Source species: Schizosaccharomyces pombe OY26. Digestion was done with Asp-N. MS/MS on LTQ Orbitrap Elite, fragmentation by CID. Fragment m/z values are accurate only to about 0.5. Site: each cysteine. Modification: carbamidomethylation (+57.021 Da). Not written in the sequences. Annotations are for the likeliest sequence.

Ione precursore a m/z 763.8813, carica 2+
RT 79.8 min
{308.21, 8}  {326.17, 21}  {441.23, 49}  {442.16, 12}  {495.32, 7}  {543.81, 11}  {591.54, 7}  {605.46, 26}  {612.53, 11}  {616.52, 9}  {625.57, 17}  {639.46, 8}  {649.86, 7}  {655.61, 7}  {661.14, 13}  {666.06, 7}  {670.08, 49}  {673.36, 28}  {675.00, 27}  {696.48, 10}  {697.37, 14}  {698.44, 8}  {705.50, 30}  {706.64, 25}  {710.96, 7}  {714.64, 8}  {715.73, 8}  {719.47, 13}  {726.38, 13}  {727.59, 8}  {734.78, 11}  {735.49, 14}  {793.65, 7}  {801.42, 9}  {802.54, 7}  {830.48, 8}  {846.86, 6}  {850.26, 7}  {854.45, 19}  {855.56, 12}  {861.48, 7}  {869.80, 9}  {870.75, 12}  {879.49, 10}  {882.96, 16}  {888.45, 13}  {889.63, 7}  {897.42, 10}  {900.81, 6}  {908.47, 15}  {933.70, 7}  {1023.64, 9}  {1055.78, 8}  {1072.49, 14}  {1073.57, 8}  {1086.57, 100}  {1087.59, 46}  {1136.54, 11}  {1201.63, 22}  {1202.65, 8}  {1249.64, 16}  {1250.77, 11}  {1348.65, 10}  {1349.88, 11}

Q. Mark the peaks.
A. 673.36: y(6) | 801.42: y(7) | 888.45: y(8) | 495.32: y(9)++ | 1086.57: y(10) | 543.81: y(10)++ | 1201.63: y(11) | 326.17: b(3) | 441.23: b(4) | 639.46: b(6) | 726.38: b(7) | 854.45: b(8) | 1136.54: b(11) | 1249.64: b(12) | 625.57: b(12)++ | 1348.65: b(13) | 675.00: b(13)++ | 308.21: b(3)-H2O | 442.16: b(4) isotope | 855.56: b(8) isotope | 889.63: y(8) isotope | 1087.59: y(10) isotope | 1202.65: y(11) isotope | 1250.77: b(12) isotope

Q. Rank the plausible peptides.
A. DPLDPTSKPGQIVC, probability 99%

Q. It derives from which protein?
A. Elongation factor 2 (eft201, O14460), residues 807 to 820.